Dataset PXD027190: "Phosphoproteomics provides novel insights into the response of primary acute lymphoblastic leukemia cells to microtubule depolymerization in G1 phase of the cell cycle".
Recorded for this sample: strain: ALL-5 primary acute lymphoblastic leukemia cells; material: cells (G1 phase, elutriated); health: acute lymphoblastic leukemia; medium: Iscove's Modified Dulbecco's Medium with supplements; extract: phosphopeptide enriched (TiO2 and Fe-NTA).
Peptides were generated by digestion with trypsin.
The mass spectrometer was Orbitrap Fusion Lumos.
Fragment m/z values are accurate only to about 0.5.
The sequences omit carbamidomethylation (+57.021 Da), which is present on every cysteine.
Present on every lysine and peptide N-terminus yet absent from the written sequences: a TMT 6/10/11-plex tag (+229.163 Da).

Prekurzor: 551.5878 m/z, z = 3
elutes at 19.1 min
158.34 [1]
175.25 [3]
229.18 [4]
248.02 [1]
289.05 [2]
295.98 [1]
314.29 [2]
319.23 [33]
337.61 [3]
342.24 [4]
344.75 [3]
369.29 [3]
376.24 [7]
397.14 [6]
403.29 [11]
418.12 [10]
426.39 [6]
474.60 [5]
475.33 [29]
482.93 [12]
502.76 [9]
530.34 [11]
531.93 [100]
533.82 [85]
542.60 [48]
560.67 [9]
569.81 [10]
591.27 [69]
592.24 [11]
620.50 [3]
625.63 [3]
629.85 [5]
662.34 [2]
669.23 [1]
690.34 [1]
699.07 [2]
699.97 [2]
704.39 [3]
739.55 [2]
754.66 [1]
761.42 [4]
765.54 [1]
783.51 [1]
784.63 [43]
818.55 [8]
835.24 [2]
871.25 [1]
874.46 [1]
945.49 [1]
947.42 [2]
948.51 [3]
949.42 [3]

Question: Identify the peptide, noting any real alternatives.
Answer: S(ph)PPPM(ox)NLGMNNR
Confidence: 0.99
Other possibilities: none

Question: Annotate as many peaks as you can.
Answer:
175.25  y1
397.14  b1
403.29  y3
418.12  b5^2+
426.39  b6-H3PO4^2+
475.33  b6^2+
482.93  b7-H3PO4^2+
531.93  y9^2+ or b7^2+
560.67  b8^2+
591.27  y5 or b3
704.39  y6
818.55  y7
835.24  b5

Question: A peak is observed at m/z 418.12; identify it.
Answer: The m/z 418.12 peak is b5^2+, meaning the first 5 residues (SPPPM), charge 2+.

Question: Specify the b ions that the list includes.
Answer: b1, b5, b6 and b8.

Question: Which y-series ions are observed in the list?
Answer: y1, y3, y6 and y7.